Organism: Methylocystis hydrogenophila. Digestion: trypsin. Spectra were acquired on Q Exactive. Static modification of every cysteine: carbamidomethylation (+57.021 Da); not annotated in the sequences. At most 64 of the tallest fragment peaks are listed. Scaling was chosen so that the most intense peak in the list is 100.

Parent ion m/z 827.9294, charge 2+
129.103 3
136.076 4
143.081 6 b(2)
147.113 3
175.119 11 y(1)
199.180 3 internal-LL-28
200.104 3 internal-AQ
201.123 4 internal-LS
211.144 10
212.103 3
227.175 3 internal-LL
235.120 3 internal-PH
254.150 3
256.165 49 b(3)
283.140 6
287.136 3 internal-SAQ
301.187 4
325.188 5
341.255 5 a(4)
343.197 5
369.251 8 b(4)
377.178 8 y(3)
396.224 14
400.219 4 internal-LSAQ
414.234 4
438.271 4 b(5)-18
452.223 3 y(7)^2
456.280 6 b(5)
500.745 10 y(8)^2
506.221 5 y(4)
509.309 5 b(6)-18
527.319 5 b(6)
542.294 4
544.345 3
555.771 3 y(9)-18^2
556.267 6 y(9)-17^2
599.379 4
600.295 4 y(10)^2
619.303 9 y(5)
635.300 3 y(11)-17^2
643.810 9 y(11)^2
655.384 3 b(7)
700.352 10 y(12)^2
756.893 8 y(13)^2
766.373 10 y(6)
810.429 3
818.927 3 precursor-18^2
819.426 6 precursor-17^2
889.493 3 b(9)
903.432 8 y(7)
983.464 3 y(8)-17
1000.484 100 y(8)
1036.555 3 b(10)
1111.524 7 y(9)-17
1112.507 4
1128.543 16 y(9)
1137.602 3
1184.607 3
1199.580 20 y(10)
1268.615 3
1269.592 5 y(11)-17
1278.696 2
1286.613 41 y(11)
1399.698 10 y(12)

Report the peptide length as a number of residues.
Number of residues: 15.

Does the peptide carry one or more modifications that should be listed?
No.

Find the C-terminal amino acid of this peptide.
Arginine, R.

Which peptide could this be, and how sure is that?
AALLSAQPHFLESDR (0.99)

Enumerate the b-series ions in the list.
b2, b3, b4, b5, b6, b7, b9 and b10.

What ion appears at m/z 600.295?
Ion y(10)^2 is the peak at m/z 600.295: the last 10 residues (AQPHFLESDR), charge 2+.